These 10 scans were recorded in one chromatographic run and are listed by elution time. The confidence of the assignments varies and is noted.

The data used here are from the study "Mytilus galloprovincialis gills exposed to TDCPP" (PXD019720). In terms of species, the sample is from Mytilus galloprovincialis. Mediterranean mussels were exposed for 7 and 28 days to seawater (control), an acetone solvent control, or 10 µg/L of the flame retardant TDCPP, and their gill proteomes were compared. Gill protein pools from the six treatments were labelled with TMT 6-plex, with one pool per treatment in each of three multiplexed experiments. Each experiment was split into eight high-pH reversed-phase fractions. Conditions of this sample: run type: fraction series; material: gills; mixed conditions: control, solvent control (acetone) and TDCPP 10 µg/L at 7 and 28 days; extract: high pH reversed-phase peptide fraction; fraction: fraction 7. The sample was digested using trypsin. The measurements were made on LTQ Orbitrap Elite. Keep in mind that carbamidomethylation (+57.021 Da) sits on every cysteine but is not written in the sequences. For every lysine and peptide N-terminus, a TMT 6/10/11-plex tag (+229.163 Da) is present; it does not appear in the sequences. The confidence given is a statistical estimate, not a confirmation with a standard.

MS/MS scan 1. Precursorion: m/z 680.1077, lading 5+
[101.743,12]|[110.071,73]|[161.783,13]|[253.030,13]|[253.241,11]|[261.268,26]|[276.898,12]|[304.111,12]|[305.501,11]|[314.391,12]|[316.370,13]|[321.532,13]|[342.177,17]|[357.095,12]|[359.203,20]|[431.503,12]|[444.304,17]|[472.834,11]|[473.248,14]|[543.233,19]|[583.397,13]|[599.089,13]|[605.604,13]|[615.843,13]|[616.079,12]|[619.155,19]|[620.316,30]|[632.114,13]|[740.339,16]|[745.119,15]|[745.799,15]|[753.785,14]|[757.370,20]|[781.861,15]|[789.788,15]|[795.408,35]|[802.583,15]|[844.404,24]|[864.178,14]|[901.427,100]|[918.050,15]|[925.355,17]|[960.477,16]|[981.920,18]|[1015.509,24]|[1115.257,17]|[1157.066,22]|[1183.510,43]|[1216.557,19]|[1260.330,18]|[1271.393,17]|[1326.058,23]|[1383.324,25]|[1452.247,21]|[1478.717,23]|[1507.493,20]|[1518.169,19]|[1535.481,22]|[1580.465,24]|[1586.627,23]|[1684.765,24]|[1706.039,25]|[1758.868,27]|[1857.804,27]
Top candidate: HSHGFHVHQYGDTSNSCDSLGSHFNPSR [0.90]
Mods: only the fixed ones; Molecular formula: C141[13C]4H207N46[15N]O47S; Calculated mass: 3395.5078 Da; Precursor mass error: -1.7 ppm; Neutral mass: 3395.502 Da; Order not fixed by the main ion series: H1-F5, H6-V7, H8-C17, D18-L20, P26-R28
Ions assigned:
- 110.071: imm. H
- 304.111: int DTS
- 342.177: y3-NH3
- 359.203: y3
- 473.248: y4
- 620.316: y5
- 740.339: y6-NH3
- 757.370: y6
- 795.408: b5
- 844.404: y7
- 901.427: y8
- 1183.510: y21²⁺
- 1216.557: y11

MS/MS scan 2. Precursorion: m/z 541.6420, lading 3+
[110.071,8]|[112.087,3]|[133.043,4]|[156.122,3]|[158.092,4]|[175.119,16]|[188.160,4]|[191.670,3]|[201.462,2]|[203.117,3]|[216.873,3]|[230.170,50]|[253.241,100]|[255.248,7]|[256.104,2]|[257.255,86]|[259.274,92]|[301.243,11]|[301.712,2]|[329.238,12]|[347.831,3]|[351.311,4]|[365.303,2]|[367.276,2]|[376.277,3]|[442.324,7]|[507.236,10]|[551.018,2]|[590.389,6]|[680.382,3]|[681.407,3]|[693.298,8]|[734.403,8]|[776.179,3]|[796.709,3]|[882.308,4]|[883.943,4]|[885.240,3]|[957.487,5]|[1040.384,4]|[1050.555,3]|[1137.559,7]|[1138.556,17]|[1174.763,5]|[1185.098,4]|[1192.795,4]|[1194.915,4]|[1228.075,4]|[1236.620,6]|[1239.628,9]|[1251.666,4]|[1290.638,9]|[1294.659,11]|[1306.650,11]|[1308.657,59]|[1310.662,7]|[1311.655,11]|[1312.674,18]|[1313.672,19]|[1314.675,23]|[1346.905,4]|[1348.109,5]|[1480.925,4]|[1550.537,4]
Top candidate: VLMKGEACTR [0.90]
Mods: only the fixed ones; Molecular formula: C63[13C]8H125N17[15N]2O19S2; Calculated mass: 1621.9050 Da; Precursor mass error: -0.5 ppm; Protein match: Mitochondria-eating protein (MGAL_10B062351, A0A8B6E895); Neutral mass: 1621.904 Da; Order not fixed by the main ion series: G5-E6, A7-T9
Ions assigned:
- 112.087: imm. R-NH3
- 133.043: imm. C(cam)
- 158.092: y1-NH3
- 175.119: y1
- 230.170: intact tag
- 301.243: a1
- 329.238: b1
- 442.324: b2
- 507.236: y4
- 693.298: y6
- 1050.555: y7

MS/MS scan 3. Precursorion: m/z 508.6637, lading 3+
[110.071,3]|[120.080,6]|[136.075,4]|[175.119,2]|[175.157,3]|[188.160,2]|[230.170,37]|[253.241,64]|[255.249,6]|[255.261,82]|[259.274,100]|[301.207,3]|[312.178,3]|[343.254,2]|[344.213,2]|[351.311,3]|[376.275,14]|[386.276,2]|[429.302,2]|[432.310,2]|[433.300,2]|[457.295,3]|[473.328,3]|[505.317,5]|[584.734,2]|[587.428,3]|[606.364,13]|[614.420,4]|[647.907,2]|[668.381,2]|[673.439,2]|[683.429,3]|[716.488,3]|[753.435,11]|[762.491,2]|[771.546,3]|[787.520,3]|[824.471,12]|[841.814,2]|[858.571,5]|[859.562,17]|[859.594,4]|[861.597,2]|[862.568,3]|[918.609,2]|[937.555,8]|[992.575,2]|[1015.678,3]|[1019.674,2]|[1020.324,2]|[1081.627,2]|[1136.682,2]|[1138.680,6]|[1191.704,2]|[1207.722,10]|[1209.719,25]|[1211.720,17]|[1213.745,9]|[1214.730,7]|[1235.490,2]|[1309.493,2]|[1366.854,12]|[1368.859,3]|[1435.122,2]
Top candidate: KLAFTEK [0.90]
Mods: only the fixed ones; Molecular formula: C63[13C]12H125N12[15N]3O17; Calculated mass: 1522.9691 Da; Precursor mass error: +0.1 ppm; Protein match: Sulfhydryl light chain (MGAL_10B031769, A0A8B6CFE5); Neutral mass: 1522.969 Da; Order not fixed by the main ion series: none
Ions assigned:
- 120.080: imm. F
- 230.170: intact tag
- 376.275: y1
- 386.276: b3²⁺
- 505.317: y2
- 587.428: b1
- 606.364: y3
- 753.435: y4
- 762.491: p²⁺
- 771.546: b3
- 824.471: y5
- 918.609: b4
- 937.555: y6
- 1019.674: b5

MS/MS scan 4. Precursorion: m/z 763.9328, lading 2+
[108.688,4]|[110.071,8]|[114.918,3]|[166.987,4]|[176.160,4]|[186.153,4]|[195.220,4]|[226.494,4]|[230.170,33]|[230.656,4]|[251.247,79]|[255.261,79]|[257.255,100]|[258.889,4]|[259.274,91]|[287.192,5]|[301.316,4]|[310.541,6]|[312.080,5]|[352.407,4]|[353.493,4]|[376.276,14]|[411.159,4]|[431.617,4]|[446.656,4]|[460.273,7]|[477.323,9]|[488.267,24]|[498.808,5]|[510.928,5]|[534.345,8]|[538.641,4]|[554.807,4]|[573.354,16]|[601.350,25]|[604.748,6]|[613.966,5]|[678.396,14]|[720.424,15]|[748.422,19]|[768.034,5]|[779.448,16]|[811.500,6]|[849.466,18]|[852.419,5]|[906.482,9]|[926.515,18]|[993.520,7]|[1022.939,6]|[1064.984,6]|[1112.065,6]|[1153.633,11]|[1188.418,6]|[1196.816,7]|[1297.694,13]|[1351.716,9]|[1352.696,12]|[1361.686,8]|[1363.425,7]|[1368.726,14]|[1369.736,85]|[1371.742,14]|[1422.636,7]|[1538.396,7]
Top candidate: GSNLFTGSGTK [0.99]
Mods: only the fixed ones; Molecular formula: C61[13C]8H113N15[15N]2O21; Calculated mass: 1525.8506 Da; Precursor mass error: +0.3 ppm; Protein match: MRH domain-containing protein (MGAL_10B020092, A0A8B6GV17); Neutral mass: 1525.851 Da; Order not fixed by the main ion series: none
Ions assigned:
- 230.170: intact tag
- 287.192: b1
- 376.276: y1
- 460.273: a3
- 477.323: y2
- 488.267: b3
- 534.345: y3
- 573.354: a4
- 601.350: b4
- 678.396: y5
- 720.424: a5
- 748.422: b5
- 779.448: y6
- 849.466: b6
- 906.482: b7
- 926.515: y7
- 993.520: b8
- 1153.633: y9

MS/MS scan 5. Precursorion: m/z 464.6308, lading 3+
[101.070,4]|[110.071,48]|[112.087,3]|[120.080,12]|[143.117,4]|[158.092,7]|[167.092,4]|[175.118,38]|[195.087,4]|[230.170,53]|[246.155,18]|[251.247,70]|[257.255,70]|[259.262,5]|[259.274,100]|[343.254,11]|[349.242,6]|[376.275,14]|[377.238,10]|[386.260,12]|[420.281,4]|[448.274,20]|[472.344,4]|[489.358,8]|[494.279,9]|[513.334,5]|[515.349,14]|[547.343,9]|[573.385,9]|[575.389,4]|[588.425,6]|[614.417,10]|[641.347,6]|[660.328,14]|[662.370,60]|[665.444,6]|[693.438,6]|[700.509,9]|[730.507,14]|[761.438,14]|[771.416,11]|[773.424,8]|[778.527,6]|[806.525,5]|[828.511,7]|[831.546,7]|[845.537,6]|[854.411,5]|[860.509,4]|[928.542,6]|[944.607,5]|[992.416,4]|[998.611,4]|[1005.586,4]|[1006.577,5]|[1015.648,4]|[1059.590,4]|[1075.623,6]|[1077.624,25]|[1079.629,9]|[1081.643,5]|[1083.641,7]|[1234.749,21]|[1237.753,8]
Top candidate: FAVDVVKR [0.99]
Mods: only the fixed ones; Molecular formula: C59[13C]8H112N14[15N]2O15; Calculated mass: 1390.8702 Da; Precursor mass error: +0.3 ppm; Neutral mass: 1390.871 Da; Order not fixed by the main ion series: none
Ions assigned:
- 112.087: imm. R-NH3
- 120.080: imm. F
- 158.092: y1-NH3
- 175.118: y1
- 230.170: intact tag
- 349.242: a1
- 377.238: b1
- 420.281: a2
- 448.274: b2
- 515.349: y2-NH3
- 547.343: b3
- 614.417: y3-NH3
- 662.370: b4
- 730.507: y4
- 761.438: b5
- 828.511: y5-NH3
- 845.537: y5
- 860.509: b6
- 944.607: y6
- 998.611: y7-NH3
- 1015.648: y7

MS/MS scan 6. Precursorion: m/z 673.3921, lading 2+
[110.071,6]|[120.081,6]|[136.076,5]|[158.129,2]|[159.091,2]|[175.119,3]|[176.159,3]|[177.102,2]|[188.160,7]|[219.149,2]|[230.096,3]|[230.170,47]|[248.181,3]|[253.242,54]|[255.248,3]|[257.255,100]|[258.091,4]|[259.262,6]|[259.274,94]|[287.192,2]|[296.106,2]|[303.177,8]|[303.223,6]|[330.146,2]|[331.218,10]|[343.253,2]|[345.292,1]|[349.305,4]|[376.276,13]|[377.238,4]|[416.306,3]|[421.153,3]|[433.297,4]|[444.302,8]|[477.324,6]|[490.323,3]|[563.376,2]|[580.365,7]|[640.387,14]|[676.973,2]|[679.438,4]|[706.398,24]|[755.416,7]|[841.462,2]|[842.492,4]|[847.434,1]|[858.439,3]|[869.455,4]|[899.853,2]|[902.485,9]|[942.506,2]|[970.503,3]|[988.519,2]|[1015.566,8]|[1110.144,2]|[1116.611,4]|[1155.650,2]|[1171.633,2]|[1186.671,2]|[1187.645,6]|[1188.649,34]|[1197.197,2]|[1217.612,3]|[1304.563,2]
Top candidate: TLFDYTK [0.99]
Mods: only the fixed ones; Molecular formula: C58[13C]8H102N10[15N]2O17; Calculated mass: 1344.7695 Da; Precursor mass error: +0.1 ppm; Protein match: Uncharacterized protein (MGAL_10B068679, A0A8B6CG35); Neutral mass: 1344.770 Da; Order not fixed by the main ion series: none
Ions assigned:
- 120.081: imm. F
- 136.076: imm. Y
- 230.170: intact tag
- 303.223: a1
- 331.218: b1
- 376.276: y1
- 416.306: a2
- 444.302: b2
- 477.324: y2
- 563.376: a3
- 640.387: y3
- 706.398: b4
- 755.416: y4
- 841.462: a5
- 869.455: b5
- 902.485: y5
- 970.503: b6
- 1015.566: y6

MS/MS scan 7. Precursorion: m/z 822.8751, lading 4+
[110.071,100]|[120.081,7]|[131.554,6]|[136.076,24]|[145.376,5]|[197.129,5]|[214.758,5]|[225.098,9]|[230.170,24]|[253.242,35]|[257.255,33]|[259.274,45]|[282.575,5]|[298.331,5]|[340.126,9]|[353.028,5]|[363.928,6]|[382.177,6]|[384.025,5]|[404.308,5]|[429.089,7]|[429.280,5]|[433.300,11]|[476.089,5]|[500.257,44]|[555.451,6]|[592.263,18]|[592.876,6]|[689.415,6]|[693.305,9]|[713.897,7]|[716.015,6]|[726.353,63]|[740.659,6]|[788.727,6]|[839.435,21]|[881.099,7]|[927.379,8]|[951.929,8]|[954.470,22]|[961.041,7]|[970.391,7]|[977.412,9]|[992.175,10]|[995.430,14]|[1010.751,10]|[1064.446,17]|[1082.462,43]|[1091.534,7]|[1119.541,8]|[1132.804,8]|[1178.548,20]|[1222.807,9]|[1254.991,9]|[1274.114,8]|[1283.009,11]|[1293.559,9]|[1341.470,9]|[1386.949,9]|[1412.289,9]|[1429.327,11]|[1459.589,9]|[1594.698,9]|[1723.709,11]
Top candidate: SCDTGASSSHYAFYAYLSHDLPEPGGNR [0.90]
Mods: only the fixed ones; Molecular formula: C140[13C]4H207N38[15N]O48S; Calculated mass: 3287.4781 Da; Precursor mass error: -2.1 ppm; Neutral mass: 3287.471 Da; Order not fixed by the main ion series: S1-D3, G5-S8, H10-L17, P22-E23, P24-R28
Ions assigned:
- 110.071: imm. H
- 120.081: imm. F
- 136.076: imm. Y
- 225.098: int SH
- 230.170: intact tag
- 340.126: int SHD
- 382.177: int YAF
- 500.257: y5
- 592.263: b3
- 693.305: b4
- 726.353: y7
- 839.435: y8
- 954.470: y9
- 977.412: b8-H2O
- 995.430: b8
- 1064.446: b9-H2O
- 1082.462: b9
- 1091.534: y10
- 1178.548: y11

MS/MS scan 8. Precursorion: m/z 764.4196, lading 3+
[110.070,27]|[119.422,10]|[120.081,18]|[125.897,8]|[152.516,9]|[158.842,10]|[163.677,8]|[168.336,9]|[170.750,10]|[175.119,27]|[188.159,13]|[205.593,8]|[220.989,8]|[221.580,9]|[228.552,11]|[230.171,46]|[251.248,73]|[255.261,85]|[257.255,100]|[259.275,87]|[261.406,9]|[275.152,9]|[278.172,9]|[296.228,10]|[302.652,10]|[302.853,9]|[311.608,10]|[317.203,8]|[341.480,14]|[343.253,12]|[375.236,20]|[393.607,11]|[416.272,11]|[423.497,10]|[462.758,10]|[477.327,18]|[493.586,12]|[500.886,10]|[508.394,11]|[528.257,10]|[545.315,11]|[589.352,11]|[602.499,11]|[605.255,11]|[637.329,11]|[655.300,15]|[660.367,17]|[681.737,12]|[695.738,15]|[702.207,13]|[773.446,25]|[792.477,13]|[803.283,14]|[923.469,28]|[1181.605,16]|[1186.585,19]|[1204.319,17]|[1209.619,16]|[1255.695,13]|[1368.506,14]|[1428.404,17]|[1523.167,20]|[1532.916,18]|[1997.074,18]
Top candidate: SVEYSQIFNKFDSLR [0.90]
Mods: only the fixed ones; Molecular formula: C99[13C]8H165N23[15N]2O30; Calculated mass: 2290.2363 Da; Precursor mass error: +0.3 ppm; Protein match: AP-1 complex subunit gamma (MGAL_10B047065, A0A8B6BJ79); Neutral mass: 2290.237 Da; Order not fixed by the main ion series: Y4-Q6, F8-K10, F11-D12, S13-L14
Ions assigned:
- 120.081: imm. F
- 175.119: y1
- 230.171: intact tag
- 317.203: b1
- 375.236: y3
- 416.272: b2
- 545.315: b3
- 637.329: y5
- 923.469: b6
- 1255.695: y8

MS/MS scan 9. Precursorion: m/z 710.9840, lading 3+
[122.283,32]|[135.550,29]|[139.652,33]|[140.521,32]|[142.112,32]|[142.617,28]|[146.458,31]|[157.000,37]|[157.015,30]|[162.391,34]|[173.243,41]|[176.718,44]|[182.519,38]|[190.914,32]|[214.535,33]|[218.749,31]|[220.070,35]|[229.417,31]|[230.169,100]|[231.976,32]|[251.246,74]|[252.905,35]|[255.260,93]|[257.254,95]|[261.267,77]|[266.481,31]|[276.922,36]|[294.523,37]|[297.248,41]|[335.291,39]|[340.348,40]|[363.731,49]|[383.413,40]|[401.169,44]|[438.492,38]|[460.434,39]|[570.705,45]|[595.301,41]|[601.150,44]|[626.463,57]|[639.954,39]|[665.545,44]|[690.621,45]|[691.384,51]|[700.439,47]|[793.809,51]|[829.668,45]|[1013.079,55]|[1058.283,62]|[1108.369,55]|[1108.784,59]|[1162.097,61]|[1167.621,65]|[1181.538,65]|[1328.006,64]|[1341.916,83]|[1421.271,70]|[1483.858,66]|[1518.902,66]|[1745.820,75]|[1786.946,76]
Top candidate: not identified
Neutral mass: 2129.930 Da

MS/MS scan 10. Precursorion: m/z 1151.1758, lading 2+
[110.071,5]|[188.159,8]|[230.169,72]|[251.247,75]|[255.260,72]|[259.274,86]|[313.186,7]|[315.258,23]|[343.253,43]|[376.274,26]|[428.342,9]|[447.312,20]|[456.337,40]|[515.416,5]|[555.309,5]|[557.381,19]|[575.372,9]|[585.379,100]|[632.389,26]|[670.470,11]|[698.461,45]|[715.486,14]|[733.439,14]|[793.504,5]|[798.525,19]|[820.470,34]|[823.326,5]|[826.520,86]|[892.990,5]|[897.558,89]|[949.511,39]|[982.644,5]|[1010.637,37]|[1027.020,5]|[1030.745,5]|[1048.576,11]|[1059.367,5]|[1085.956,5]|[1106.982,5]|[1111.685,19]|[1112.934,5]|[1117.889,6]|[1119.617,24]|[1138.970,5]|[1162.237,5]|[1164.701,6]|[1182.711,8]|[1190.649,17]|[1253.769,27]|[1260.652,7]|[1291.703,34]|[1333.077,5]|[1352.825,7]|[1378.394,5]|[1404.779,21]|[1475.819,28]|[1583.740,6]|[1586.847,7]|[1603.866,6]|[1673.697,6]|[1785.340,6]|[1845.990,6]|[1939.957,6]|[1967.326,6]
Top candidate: LLELQAITAAVESTGQAK [0.99]
Mods: only the fixed ones; Molecular formula: C96[13C]8H179N23[15N]2O32; Calculated mass: 2300.3357 Da; Precursor mass error: +0.6 ppm; Neutral mass: 2300.337 Da; Order not fixed by the main ion series: none
Ions assigned:
- 230.169: intact tag
- 313.186: int LQA
- 315.258: a1
- 343.253: b1
- 376.274: y1
- 428.342: a2
- 447.312: y2
- 456.337: b2
- 557.381: a3
- 575.372: y3
- 585.379: b3
- 632.389: y4
- 670.470: a4
- 698.461: b4
- 733.439: y5
- 798.525: a5
- 820.470: y6
- 826.520: b5
- 897.558: b6
- 949.511: y7
- 982.644: a7
- 1010.637: b7
- 1048.576: y8
- 1111.685: b8
- 1119.617: y9
- 1164.701: b9-H2O
- 1182.711: b9
- 1190.649: y10
- 1253.769: b10
- 1291.703: y11
- 1352.825: b11
- 1404.779: y12
- 1475.819: y13
- 1586.847: y14-NH3
- 1603.866: y14
- 1845.990: y16